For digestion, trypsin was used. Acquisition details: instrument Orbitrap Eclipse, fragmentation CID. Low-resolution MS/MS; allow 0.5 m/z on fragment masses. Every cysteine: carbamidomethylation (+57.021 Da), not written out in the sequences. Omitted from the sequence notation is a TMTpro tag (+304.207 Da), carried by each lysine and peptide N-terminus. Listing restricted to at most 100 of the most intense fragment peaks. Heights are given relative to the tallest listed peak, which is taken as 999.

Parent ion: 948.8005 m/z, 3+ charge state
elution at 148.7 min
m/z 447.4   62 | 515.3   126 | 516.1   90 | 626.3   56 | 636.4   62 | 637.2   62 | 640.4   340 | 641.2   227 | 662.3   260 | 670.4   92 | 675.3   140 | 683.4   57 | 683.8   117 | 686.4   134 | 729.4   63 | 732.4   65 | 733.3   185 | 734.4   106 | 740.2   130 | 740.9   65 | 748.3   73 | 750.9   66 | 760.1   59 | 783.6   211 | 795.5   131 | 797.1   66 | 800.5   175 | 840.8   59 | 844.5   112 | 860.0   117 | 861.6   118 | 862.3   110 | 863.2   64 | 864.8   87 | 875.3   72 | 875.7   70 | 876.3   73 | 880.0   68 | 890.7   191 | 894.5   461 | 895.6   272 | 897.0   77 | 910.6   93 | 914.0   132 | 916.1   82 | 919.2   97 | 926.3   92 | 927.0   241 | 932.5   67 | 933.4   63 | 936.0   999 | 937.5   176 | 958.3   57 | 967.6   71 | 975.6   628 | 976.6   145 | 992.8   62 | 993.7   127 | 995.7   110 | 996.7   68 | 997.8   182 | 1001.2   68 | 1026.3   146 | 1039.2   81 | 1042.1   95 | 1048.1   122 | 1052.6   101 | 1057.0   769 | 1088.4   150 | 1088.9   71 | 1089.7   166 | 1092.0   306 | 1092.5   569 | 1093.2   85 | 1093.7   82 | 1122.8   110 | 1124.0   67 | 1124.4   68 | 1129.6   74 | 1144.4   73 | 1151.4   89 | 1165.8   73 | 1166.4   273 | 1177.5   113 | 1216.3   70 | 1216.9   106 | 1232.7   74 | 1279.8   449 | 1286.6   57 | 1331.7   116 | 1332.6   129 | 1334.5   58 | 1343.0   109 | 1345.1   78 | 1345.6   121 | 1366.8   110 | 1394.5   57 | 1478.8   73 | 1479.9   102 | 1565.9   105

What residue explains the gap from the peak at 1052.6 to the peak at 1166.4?
The residue matching the gap of 113.8 is asparagine (N), residue mass 114.0.

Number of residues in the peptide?
The peptide is 22 residues long.

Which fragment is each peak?
515.3 -> y4 | 640.4 -> b9^2 | 662.3 -> y5 | 733.3 -> y6 | 734.4 -> y6 isotope | 740.2 -> y12^2 | 783.6 -> y13^2 | 795.5 -> b4 | 861.6 -> y7 | 894.5 -> b5 | 895.6 -> b5 isotope | 897.0 -> y15^2 | 936.0 -> b14^2 | 975.6 -> y8 | 976.6 -> y8 isotope | 992.8 -> b15^2 | 995.7 -> b6 | 996.7 -> b6 isotope | 1052.6 -> b7 | 1057.0 -> b16^2 | 1088.4 -> y9 | 1092.5 -> b17^2 | 1165.8 -> b18^2 | 1166.4 -> b8 | 1279.8 -> b20^2 or b9 | 1331.7 -> y11 | 1345.6 -> b21^2 | 1366.8 -> b10 | 1478.8 -> y12 | 1565.9 -> y13

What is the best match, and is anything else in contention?
VDEFVTGNLSFDQINQAFDLMH
Confidence: 99%
Alternatives: none

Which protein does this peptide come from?
Alcohol dehydrogenase class-3 (Adh5, P28474), residues 342 to 363.

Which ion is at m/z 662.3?
That peak, m/z 662.3, is y5: the last 5 residues (FDLMH), charge 1+.

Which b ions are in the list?
b4, b5, b6, b7, b8, b9, b10, b14, b15, b16, b17, b18 and b21.

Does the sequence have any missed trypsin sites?
Missed sites: 0.